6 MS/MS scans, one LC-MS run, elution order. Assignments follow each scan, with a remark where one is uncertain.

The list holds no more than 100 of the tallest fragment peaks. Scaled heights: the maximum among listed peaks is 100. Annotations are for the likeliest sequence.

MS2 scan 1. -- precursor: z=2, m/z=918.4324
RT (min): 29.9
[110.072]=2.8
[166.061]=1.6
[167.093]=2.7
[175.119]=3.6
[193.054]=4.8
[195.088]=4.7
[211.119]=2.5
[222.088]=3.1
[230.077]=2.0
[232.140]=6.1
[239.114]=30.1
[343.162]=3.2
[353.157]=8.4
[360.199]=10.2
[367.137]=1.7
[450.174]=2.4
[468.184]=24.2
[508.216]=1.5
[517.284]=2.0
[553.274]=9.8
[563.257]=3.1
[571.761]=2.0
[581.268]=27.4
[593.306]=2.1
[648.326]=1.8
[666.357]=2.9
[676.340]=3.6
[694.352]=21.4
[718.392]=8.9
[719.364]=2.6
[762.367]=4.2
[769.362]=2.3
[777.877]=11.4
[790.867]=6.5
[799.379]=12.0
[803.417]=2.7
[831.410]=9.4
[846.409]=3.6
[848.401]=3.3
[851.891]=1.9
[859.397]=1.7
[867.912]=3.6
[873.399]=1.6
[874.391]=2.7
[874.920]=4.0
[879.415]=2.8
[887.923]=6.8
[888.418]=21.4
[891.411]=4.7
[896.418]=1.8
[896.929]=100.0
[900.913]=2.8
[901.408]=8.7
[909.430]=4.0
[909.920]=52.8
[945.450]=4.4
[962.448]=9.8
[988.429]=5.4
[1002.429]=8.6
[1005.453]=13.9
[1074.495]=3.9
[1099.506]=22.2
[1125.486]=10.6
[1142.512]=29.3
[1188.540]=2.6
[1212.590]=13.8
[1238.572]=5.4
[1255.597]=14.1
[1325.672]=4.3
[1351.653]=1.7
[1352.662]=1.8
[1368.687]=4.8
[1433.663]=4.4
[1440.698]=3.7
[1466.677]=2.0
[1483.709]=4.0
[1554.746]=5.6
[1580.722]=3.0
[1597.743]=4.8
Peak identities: {"110.072": "H immonium", "175.119": "y(1)", "211.119": "a(2)", "230.077": "int(ND)", "232.140": "y(2)", "239.114": "b(2)", "343.162": "int(NDI)", "353.157": "b(3)", "360.199": "y(3)", "367.137": "int(HND)", "450.174": "b(4)-H2O", "468.184": "b(4)", "517.284": "y(4)", "553.274": "a(5)", "563.257": "b(5)-H2O", "571.761": "y(9)++", "581.268": "b(5)", "648.326": "y(5)", "666.357": "a(6)", "676.340": "b(6)-H2O", "694.352": "b(6)", "762.367": "y(6)", "790.867": "y(13)-NH3++", "799.379": "y(13)++", "803.417": "a(7)", "831.410": "b(7)", "859.397": "y(14)-NH3++", "867.912": "y(14)++", "873.399": "y(7)-H2O", "874.391": "y(7)-NH3", "891.411": "y(7)", "909.430": "p-H2O++", "909.920": "p-NH3++", "945.450": "b(8)", "988.429": "y(8)-NH3", "1005.453": "y(8)", "1074.495": "b(9)", "1125.486": "y(9)-NH3", "1142.512": "y(9)", "1188.540": "b(10)", "1238.572": "y(10)-NH3", "1255.597": "y(10)", "1351.653": "y(11)-NH3", "1352.662": "y(11)-NH3 13C", "1368.687": "y(11)", "1466.677": "y(12)-NH3", "1483.709": "y(12)", "1580.722": "y(13)-NH3", "1597.743": "y(13)"}
Leading candidate: THNDIIHNENMR(+0.98)QGR, probability 80%; alternatively THNDIIHNENMRQ(+0.98)GR, probability 20%
The doubt is over which residue is modified.
Organism: Homo sapiens

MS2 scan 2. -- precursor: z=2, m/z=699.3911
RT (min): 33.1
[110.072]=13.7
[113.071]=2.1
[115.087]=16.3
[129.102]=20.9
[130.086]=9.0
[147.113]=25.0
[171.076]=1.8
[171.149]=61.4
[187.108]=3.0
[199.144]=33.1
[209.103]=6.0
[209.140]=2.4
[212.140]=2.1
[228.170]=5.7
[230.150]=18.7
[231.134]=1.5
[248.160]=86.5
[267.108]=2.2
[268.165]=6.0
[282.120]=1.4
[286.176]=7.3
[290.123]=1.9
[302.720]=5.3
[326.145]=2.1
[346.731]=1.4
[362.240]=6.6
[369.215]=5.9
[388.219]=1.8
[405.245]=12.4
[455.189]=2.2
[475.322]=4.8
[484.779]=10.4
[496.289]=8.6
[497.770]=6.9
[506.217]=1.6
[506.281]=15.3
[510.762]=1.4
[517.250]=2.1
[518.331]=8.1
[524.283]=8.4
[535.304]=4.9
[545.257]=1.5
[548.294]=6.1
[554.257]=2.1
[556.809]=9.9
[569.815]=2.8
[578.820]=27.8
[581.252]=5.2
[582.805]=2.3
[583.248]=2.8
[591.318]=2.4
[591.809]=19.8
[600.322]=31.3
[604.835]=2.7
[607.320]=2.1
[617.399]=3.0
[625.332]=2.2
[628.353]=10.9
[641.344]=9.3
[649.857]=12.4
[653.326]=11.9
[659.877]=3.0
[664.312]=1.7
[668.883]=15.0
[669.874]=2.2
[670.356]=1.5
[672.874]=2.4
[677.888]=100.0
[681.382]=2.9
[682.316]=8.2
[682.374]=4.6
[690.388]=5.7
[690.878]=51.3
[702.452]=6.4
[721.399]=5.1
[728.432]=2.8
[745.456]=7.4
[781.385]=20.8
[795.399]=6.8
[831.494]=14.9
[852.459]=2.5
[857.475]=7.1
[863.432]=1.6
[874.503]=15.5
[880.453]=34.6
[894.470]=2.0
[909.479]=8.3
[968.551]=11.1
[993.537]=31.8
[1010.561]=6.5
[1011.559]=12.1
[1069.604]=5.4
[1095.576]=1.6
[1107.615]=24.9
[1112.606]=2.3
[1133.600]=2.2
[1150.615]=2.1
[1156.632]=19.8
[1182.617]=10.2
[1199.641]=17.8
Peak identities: {"110.072": "H immonium", "129.102": "y(1)-H2O", "130.086": "y(1)-NH3", "147.113": "y(1)", "171.149": "a(2)", "187.108": "int(VS)", "199.144": "b(2)", "230.150": "y(2)-H2O", "231.134": "y(2)-NH3", "248.160": "y(2)", "267.108": "int(HE)", "268.165": "b(3)-H2O", "286.176": "b(3)", "326.145": "int(STH)", "369.215": "b(4)-H2O", "388.219": "y(3)-NH3", "405.245": "y(3)", "455.189": "int(STHE)", "496.289": "a(5)", "497.770": "y(8)-NH3++", "506.281": "y(8)++", "518.331": "y(4)", "524.283": "b(5)", "548.294": "y(9)-NH3++", "556.809": "y(9)++", "591.318": "y(10)-H2O++", "591.809": "y(10)-NH3++", "600.322": "y(10)++", "617.399": "y(5)", "625.332": "a(6)", "641.344": "y(11)-NH3++", "649.857": "y(11)++", "653.326": "b(6)", "690.388": "p-H2O++", "690.878": "p-NH3++", "728.432": "y(6)-NH3", "745.456": "y(6)", "781.385": "b(7)", "852.459": "a(8)", "857.475": "y(7)-NH3", "863.432": "b(8)-NH3", "874.503": "y(7)", "880.453": "b(8)", "993.537": "b(9)", "1011.559": "y(8)", "1095.576": "y(9)-NH3", "1112.606": "y(9)", "1133.600": "b(10)-NH3", "1150.615": "b(10)", "1182.617": "y(10)-NH3", "1199.641": "y(10)"}
Leading candidate: VVSTHEQVLR(+0.98)TK, probability 99%
Formula: C60H104N18O20 | Mass error: +0.2 ppm | Bond coverage: 11 of 11 | Organism: Homo sapiens

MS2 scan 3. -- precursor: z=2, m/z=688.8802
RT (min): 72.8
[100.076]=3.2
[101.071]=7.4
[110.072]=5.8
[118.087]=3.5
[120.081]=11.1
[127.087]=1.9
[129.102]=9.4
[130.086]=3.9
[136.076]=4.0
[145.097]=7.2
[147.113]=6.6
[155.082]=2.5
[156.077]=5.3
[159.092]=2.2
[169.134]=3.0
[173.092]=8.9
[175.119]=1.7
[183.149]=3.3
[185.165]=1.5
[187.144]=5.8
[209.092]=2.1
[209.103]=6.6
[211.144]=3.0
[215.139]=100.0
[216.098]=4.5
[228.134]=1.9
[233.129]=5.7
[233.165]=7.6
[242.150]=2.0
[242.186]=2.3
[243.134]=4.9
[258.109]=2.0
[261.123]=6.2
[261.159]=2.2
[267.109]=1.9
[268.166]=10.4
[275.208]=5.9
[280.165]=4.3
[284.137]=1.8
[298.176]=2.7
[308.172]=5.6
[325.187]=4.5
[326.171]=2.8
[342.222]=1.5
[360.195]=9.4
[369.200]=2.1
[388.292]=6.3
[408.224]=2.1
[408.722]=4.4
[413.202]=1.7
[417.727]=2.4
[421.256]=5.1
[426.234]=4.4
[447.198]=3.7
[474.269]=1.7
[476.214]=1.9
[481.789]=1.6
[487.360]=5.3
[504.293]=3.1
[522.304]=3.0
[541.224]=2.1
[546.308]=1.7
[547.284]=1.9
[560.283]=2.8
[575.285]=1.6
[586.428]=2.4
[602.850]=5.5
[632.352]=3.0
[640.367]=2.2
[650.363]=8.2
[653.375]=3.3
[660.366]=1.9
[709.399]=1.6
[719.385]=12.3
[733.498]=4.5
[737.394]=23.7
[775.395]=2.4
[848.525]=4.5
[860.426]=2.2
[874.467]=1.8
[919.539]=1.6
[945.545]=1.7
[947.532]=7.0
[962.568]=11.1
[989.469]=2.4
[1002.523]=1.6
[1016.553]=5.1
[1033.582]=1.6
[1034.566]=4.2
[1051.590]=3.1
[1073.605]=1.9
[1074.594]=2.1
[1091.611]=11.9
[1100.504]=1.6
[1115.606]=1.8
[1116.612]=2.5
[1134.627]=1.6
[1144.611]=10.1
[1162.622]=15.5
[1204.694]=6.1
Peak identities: {"120.081": "F immonium", "129.102": "y(1)-H2O", "130.086": "y(1)-NH3", "147.113": "y(1)", "275.208": "y(2)", "388.292": "y(3)", "481.789": "y(8)++", "487.360": "y(4)", "546.308": "y(9)++", "586.428": "y(5)", "733.498": "y(6)", "848.525": "y(7)", "945.545": "y(8)-NH3", "962.568": "y(8)", "1073.605": "y(9)-H2O", "1091.611": "y(9)"}
Leading candidate: (+42.01)-TAAENDFVVLKK, probability 90%
Formula: C62H101N15O20 | Mass error: +8.1 ppm | Bond coverage: 9 of 11 | Organism: Homo sapiens

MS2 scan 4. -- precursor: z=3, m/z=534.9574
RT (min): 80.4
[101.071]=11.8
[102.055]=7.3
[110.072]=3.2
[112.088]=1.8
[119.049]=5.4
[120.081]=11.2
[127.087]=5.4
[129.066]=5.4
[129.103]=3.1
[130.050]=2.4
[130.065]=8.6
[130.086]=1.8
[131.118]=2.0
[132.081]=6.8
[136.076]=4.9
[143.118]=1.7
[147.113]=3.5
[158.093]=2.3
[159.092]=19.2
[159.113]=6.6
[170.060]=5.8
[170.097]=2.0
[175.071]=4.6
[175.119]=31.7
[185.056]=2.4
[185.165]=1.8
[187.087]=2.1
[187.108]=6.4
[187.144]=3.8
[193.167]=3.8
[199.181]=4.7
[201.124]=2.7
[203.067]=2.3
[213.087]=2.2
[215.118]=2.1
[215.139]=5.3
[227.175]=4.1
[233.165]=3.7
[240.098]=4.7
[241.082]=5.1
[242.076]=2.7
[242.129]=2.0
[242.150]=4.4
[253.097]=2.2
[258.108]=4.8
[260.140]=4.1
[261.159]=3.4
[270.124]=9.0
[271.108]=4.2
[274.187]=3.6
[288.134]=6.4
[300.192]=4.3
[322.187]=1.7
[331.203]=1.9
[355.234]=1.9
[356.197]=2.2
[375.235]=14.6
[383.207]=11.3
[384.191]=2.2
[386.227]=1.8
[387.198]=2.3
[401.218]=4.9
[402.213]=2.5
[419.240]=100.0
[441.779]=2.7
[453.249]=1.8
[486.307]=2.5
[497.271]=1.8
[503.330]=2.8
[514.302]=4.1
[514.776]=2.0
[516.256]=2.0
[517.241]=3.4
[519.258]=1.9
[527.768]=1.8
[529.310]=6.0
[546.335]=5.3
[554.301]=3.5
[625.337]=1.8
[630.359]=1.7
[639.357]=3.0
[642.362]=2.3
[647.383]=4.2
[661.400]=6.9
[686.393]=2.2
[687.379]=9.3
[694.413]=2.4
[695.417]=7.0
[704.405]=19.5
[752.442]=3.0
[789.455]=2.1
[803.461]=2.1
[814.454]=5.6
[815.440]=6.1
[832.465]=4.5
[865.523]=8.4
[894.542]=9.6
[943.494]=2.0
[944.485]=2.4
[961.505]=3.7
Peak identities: {"101.071": "Q immonium", "102.055": "E immonium", "112.088": "R-NH3 immonium", "158.093": "y(1)-NH3", "159.092": "W immonium", "175.119": "y(1)", "260.140": "a(2)", "270.124": "b(2)-H2O", "274.187": "y(2)", "288.134": "b(2)", "355.234": "int(LLQ)", "375.235": "y(3)", "383.207": "b(3)-H2O", "401.218": "b(3)", "486.307": "a(4)", "514.302": "b(4)", "529.310": "y(4)-NH3", "546.335": "y(4)", "625.337": "b(5)-NH3", "630.359": "y(5)-NH3", "642.362": "b(5)", "647.383": "y(5)", "686.393": "y(6)-H2O", "687.379": "y(6)-NH3", "704.405": "y(6)", "814.454": "y(7)-H2O", "815.440": "y(7)-NH3", "832.465": "y(7)", "943.494": "y(8)-H2O", "944.485": "y(8)-NH3", "961.505": "y(8)"}
Leading candidate: WTLLQEQGTK(+43.01)TVR, probability 99%
Formula: C70H115N21O22 | Mass error: -1.4 ppm | Bond coverage: 11 of 12

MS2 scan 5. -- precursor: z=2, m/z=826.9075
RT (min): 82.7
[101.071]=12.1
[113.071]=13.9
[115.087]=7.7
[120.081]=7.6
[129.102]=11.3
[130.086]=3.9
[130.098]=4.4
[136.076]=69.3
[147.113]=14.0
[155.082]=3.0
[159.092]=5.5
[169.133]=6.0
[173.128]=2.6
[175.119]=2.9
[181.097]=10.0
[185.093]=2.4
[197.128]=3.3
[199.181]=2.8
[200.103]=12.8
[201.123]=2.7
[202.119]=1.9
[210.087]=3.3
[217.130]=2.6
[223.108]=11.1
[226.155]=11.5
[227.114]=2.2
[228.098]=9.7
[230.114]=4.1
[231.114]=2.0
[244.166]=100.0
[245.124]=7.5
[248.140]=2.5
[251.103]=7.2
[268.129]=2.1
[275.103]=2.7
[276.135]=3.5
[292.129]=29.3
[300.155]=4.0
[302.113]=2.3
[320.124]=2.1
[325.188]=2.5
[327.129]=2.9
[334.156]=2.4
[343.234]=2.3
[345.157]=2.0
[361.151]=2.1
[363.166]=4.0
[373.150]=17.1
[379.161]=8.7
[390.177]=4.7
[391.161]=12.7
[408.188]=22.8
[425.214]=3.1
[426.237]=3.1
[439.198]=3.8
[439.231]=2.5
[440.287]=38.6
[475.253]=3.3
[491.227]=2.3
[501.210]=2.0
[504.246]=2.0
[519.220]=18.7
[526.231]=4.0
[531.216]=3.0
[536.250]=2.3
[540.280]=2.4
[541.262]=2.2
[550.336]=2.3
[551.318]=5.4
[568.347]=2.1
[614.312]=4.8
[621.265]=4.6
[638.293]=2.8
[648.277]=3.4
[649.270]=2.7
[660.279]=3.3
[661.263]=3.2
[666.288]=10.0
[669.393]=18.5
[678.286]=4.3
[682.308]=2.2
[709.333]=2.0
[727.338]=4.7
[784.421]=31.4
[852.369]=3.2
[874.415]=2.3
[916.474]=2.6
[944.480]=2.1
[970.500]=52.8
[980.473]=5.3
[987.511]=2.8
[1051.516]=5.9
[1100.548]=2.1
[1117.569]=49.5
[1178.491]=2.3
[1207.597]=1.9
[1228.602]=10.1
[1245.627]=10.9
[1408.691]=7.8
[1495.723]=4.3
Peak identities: {"101.071": "Q immonium", "120.081": "F immonium", "129.102": "y(1)-H2O", "130.086": "y(1)-NH3", "130.098": "a(1)", "136.076": "Y immonium", "147.113": "y(1)", "159.092": "W immonium", "169.133": "int(PV-CO)", "197.128": "int(PV)", "202.119": "int(TQ-CO)", "217.130": "a(2)", "223.108": "int(SY-CO)", "226.155": "y(2)-H2O", "227.114": "b(2)-H2O", "228.098": "b(2)-NH3", "230.114": "int(TQ)", "244.166": "y(2)", "245.124": "b(2)", "248.140": "int(QF-CO)", "251.103": "int(SY)", "276.135": "int(QF)", "292.129": "int(YQ)", "302.113": "int(WD)", "325.188": "int(QPV)", "334.156": "int(FW)", "343.234": "y(3)", "361.151": "int(SYQ-H2O)", "379.161": "int(SYQ)", "390.177": "b(3)-H2O", "391.161": "b(3)-NH3", "408.188": "b(3)", "426.237": "int(TQPV)", "439.198": "int(YQF)", "440.287": "y(4)", "519.220": "b(4)-NH3", "526.231": "int(SYQF)", "536.250": "b(4)", "551.318": "y(5)-NH3", "568.347": "y(5)", "614.312": "y(10)-H2O++", "666.288": "b(5)-NH3", "669.393": "y(6)", "784.421": "y(7)", "852.369": "b(6)-NH3", "970.500": "y(8)", "1100.548": "y(9)-NH3", "1117.569": "y(9)", "1228.602": "y(10)-NH3", "1245.627": "y(10)", "1408.691": "y(11)", "1495.723": "y(12)"}
Leading candidate: R(+0.98)SYQFWDTQPVPK, probability 99%
Formula: C77H109N19O22 | Mass error: +0.6 ppm | Bond coverage: 12 of 12 | Organism: Homo sapiens

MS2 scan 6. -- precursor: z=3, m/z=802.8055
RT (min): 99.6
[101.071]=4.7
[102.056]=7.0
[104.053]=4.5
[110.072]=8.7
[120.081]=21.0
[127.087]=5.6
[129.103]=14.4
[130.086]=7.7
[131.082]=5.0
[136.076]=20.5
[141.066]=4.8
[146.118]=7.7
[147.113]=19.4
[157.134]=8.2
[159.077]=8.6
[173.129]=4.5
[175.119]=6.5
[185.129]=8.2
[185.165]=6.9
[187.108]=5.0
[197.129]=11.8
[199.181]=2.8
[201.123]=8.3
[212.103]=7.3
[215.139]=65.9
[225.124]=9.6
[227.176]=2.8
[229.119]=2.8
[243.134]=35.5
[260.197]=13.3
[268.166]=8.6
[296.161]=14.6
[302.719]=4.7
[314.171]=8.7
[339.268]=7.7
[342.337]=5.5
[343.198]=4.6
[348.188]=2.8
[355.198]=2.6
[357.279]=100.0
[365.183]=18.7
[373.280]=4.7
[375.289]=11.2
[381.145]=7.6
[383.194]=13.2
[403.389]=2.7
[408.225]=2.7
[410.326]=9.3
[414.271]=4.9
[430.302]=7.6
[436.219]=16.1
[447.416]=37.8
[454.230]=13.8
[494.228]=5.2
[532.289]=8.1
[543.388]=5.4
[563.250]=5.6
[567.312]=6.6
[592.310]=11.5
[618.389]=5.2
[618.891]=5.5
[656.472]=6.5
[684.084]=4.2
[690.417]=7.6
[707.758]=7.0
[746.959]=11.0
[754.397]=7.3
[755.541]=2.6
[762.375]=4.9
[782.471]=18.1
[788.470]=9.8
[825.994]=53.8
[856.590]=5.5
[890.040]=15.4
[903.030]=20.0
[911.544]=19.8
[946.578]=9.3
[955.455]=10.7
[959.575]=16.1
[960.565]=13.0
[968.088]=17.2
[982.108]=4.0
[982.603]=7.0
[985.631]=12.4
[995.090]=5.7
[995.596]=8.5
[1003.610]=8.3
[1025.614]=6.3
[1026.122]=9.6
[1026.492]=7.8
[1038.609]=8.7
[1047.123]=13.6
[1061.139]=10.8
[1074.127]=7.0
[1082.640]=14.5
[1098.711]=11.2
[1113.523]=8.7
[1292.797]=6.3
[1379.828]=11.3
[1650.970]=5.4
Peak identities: {"102.056": "a(1)", "110.072": "H immonium", "129.103": "y(1)-H2O", "130.086": "y(1)-NH3", "131.082": "int(AS-CO)", "141.066": "int(AS-H2O)", "147.113": "y(1)", "157.134": "int(LA-CO)", "159.077": "int(AS)", "173.129": "int(LS-CO)", "185.129": "int(LA)", "199.181": "int(IL-CO)", "201.123": "int(LS)", "215.139": "a(2)", "225.124": "b(2)-H2O", "227.176": "int(IL)", "243.134": "b(2)", "260.197": "y(2)", "296.161": "b(3)-H2O", "314.171": "b(3)", "343.198": "int(LASA)", "373.280": "y(3)", "383.194": "b(4)-H2O", "430.302": "y(4)", "454.230": "b(5)-H2O", "543.388": "y(5)", "567.312": "b(6)-H2O", "618.389": "y(11)++", "618.891": "y(11)++ 13C", "656.472": "y(6)", "690.417": "y(13)++", "746.959": "y(14)++", "755.541": "y(7)", "782.471": "y(15)++", "825.994": "y(16)++", "856.590": "y(8)", "903.030": "y(17)-NH3++", "911.544": "y(17)++", "959.575": "y(18)-NH3++", "968.088": "y(18)++", "985.631": "y(9)", "995.090": "y(19)-NH3++", "995.596": "y(19)-NH3++ 13C", "1003.610": "y(19)++", "1038.609": "y(20)-NH3++", "1047.123": "y(20)++", "1082.640": "y(21)++", "1098.711": "y(10)", "1292.797": "y(12)", "1379.828": "y(13)", "1650.970": "y(16)"}
Leading candidate: ELASALK(+43.01)SALSGHLETVILGLLK, probability 99%
Formula: C108H188N28O33 | Mass error: +2.2 ppm | Bond coverage: 21 of 22

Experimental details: Origin (species): Homo sapiens. Proteins were cut into peptides with trypsin. MS/MS fragmentation: HCD.